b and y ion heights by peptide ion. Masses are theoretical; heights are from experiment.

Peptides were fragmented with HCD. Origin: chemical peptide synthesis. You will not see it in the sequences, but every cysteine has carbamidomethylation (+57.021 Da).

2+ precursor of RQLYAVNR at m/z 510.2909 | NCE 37
175.119 999 y1
281.161 60 b4++
285.167 80 b2
289.162 100 y2
388.230 60 y3
398.251 150 b3
423.235 60 b7++
459.267 240 y4
561.314 300 b4
622.331 390 y5
632.352 739 b5
731.420 410 b6
735.415 589 y6
845.463 420 b7
863.473 659 y7

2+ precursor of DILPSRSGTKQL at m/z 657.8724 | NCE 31
132.102 10 y1
229.118 539 b2
260.160 70 y2
342.202 70 b3
388.255 30 y3
487.275 380 y9++
543.817 240 y10++
592.325 210 b11++
600.359 20 y11++
633.357 10 y6
682.388 10 b6
826.442 20 b8
876.490 40 y8
927.489 40 b9
973.543 999 y9
1055.584 340 b10
1086.627 140 y10

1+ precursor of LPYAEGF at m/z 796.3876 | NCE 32
166.086 147 y1
211.144 999 b2
223.108 206 y2
352.150 88 y3
374.207 823 b3
423.187 118 y4
445.245 852 b4
574.287 514 b5
586.251 73 y5
631.309 118 b6
683.304 705 y6

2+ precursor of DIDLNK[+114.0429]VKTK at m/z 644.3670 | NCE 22
147.113 170 y1
229.118 270 b2
248.160 400 y2
344.145 400 b3
376.255 230 y3
457.229 120 b4
472.798 470 y7++
475.324 210 y4
530.311 999 y8++
586.854 460 y9++
717.462 120 y5
831.505 460 y6
912.479 330 b7
944.589 240 y7
1040.573 220 b8
1059.616 649 y8
1141.621 240 b9

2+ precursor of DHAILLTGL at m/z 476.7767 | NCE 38
132.102 420 y1
189.123 450 y2
253.093 460 b2
290.171 70 y3
324.130 999 b3
437.214 729 b4
550.298 460 b5
663.382 60 b6

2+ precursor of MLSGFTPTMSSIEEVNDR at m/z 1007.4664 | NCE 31
175.119 120 y1
245.132 70 b2
290.146 20 y2
332.164 40 b3
389.185 40 b4
404.189 60 y3
503.257 80 y4
536.254 20 b5
632.300 100 y5
637.301 20 b6
689.319 100 y12++
739.843 40 y13++
761.342 100 y6
874.427 40 y7
961.458 100 y8
1048.491 190 y9
1179.531 90 y10
1280.579 80 y11
1377.631 999 y12
1478.679 190 y13
1682.769 40 y15
1769.801 20 y16

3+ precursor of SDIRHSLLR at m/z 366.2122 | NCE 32
175.119 999 y1
203.066 120 b2
236.629 10 b4++
244.663 20 y4++
288.203 569 y2
305.159 100 b5++
313.193 210 y5++
316.150 10 b3
348.675 40 b6++
391.243 260 y6++
401.287 330 y3
447.785 839 y7++
472.251 190 b4
488.319 669 y4
505.299 280 y8++
609.310 90 b5
625.378 330 y5
696.342 20 b6

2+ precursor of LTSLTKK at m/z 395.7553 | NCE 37
147.113 999 y1
215.139 340 b2
275.208 799 y2
302.171 300 b3
376.255 569 y3
489.340 250 y4
576.372 879 y5
677.419 739 y6

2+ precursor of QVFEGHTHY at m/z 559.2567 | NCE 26
182.081 300 y1
228.134 280 b2
319.140 130 y2
372.159 50 y6++
375.203 40 b3
420.188 120 y3
445.693 280 y7++
468.720 130 b8++
495.227 60 y8++
504.245 30 b4
557.247 70 y4
614.268 360 y5
698.326 30 b6
743.311 240 y6
890.379 999 y7
936.432 60 b8
989.448 80 y8

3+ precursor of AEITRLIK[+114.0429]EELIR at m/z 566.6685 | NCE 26
175.119 30 y1
201.087 240 b2
288.203 30 y2
314.171 30 b3
342.706 20 b6++
399.248 20 b7++
401.287 50 y3
451.259 80 y6++
507.801 30 y7++
520.317 50 b8++
530.330 50 y4
571.320 30 b5
584.838 30 b9++
642.393 40 y9++
649.359 60 b10++
659.372 180 y5
684.404 60 b6
692.917 390 y10++
749.459 999 y11++
797.488 130 b7
813.981 100 y12++
901.510 90 y6

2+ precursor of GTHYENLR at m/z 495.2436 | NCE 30
159.076 30 b2
175.119 60 y1
288.203 20 y2
296.135 170 b3
402.246 70 y3
416.209 999 y6++
459.199 30 b4
466.733 90 y7++
531.289 280 y4
588.241 20 b5
694.352 799 y5
702.284 20 b6
831.411 110 y6

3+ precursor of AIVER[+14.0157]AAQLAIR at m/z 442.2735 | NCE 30
175.119 70 y1
185.128 80 b2
359.240 40 y3
456.791 60 y8++
472.324 50 y4
521.312 160 y9++
570.846 999 y10++
600.383 30 y5
627.388 60 y11++
671.420 20 y6
725.430 10 b7
742.457 30 y7
853.489 40 b8

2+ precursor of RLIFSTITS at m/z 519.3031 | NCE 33
106.050 90 y1
207.098 549 y2
383.277 110 b3
466.782 200 b8++
530.345 110 b4
617.377 110 b5
718.425 999 b6
831.509 739 b7
932.556 70 b8

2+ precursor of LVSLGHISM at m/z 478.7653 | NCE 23
150.058 30 y1
213.160 380 b2
237.090 30 y2
300.192 40 b3
372.689 30 y7++
404.240 10 b8++
422.223 20 y8++
544.255 80 y5
607.356 10 b6
657.339 50 y6
720.440 20 b7
744.371 999 y7
807.472 30 b8
843.439 60 y8